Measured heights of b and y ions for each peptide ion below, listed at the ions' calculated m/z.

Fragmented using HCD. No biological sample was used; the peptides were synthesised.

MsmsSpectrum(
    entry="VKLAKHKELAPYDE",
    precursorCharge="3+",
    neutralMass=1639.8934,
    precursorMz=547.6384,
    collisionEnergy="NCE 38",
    ions=[(148.060, 999, "y1"), (263.087, 718, "y2"), (559.856, 469, "b10(2+)"), (228.171, 268, "b2"), (1118.704, 153, "b10"), (608.382, 128, "b11(2+)"), (523.203, 128, "y4"), (341.255, 121, "b3"), (689.914, 70, "b12(2+)"), (747.427, 50, "b13(2+)"), (412.292, 49, "b4"), (524.337, 46, "b9(2+)"), (540.387, 41, "b5"), (1047.667, 41, "b9"), (426.151, 32, "y3"), (677.446, 23, "b6"), (771.420, 19, "y13(2+)"), (594.241, 18, "y5"), (934.583, 17, "b8"), (467.795, 16, "b8(2+)")]
)

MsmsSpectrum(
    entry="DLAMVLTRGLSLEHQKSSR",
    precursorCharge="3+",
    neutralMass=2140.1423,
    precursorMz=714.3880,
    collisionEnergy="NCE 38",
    ions=[(229.118, 999, "b2"), (957.519, 760, "b9"), (957.023, 743, "y17(2+)"), (300.155, 659, "b3"), (921.504, 545, "y16(2+)"), (855.984, 468, "y15(2+)"), (175.119, 435, "y1"), (806.450, 381, "y14(2+)"), (742.395, 317, "y6"), (605.337, 287, "y5"), (477.278, 278, "y4"), (371.701, 209, "y6(2+)"), (349.183, 143, "y3"), (871.438, 111, "y7"), (749.908, 108, "y13(2+)"), (1071.554, 90, "y9"), (431.196, 79, "b4"), (1241.660, 73, "y11"), (699.384, 54, "y12(2+)"), (262.151, 41, "y2"), (1399.761, 40, "b13"), (621.333, 39, "y11(2+)"), (984.522, 38, "y8"), (536.281, 35, "y9(2+)"), (530.264, 35, "b5"), (900.497, 35, "b8"), (940.507, 32, "b17(2+)"), (744.396, 22, "b7"), (1070.603, 19, "b10")]
)

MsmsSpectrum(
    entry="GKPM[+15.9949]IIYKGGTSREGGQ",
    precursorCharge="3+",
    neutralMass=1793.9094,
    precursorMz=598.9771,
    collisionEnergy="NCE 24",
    ions=[(805.404, 999, "y15(2+)"), (186.124, 304, "b2"), (848.386, 140, "y9"), (819.443, 60, "b7"), (147.076, 58, "y1"), (683.360, 39, "y13(2+)"), (656.380, 36, "b6"), (488.744, 34, "y10(2+)"), (756.877, 31, "y14(2+)"), (626.818, 28, "y12(2+)"), (791.364, 28, "y8"), (570.276, 23, "y11(2+)"), (633.295, 21, "y6"), (947.538, 19, "b8"), (424.696, 17, "y9(2+)"), (976.481, 16, "y10"), (543.296, 15, "b5"), (502.784, 14, "b9(2+)"), (734.343, 13, "y7"), (474.273, 12, "b8(2+)"), (824.927, 12, "b16(2+)"), (581.818, 10, "b11(2+)"), (1139.544, 10, "y11"), (546.263, 10, "y5"), (430.212, 4, "b4"), (283.176, 4, "b3"), (204.098, 3, "y2")]
)

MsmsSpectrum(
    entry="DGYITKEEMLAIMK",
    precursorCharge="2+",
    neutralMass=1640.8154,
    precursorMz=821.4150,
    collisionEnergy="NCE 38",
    ions=[(147.113, 999, "y1"), (336.119, 918, "b3"), (278.153, 811, "y2"), (1067.471, 316, "b9"), (936.431, 266, "b8"), (964.484, 258, "y8"), (462.274, 230, "y4"), (1193.627, 223, "y10"), (807.388, 223, "b7"), (1092.579, 168, "y9"), (575.359, 133, "y5"), (391.237, 124, "y3")]
)

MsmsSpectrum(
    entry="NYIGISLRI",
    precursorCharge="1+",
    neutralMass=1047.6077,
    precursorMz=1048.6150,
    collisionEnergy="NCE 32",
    ions=[(448.219, 999, "b4"), (278.114, 815, "b2"), (917.520, 717, "b8"), (391.198, 447, "b3"), (561.303, 230, "b5"), (488.319, 196, "y4"), (288.203, 154, "y2"), (401.287, 149, "y3"), (648.335, 138, "b6"), (658.425, 110, "y6"), (771.509, 107, "y7")]
)